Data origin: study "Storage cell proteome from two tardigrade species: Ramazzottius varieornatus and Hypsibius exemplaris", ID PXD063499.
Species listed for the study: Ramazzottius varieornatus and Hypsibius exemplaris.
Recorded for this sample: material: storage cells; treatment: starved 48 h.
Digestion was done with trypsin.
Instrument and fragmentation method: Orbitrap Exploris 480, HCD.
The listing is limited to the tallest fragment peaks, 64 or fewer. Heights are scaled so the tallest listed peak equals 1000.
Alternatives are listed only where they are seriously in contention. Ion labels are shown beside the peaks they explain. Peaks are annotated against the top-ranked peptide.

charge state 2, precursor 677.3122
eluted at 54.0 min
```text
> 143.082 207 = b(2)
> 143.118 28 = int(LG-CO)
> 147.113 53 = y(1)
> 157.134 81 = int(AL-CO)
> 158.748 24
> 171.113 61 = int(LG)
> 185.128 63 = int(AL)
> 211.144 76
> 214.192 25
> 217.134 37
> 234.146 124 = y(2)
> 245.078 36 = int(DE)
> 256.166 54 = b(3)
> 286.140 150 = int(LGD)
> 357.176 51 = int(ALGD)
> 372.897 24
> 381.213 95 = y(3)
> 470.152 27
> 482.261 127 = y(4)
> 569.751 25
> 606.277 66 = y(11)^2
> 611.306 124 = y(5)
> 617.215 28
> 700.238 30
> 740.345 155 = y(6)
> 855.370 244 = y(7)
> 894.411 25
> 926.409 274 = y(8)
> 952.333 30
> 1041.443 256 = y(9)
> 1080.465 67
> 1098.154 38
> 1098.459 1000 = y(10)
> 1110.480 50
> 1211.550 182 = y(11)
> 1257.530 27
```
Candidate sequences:
1. AALGDADEETFSK	high, 99%
Mods: none; Elemental formula: C57H88N14O24; Monoisotopic mass: 1352.6096 Da; Precursor mass error: +0.2 ppm; Intensity explained: 87%; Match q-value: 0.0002; Protein: Tyrosine--tRNA ligase (RvY_16965-1, A0A1D1W6M2); Precursor neutral mass: 1352.610 Da; Order taken from the database: none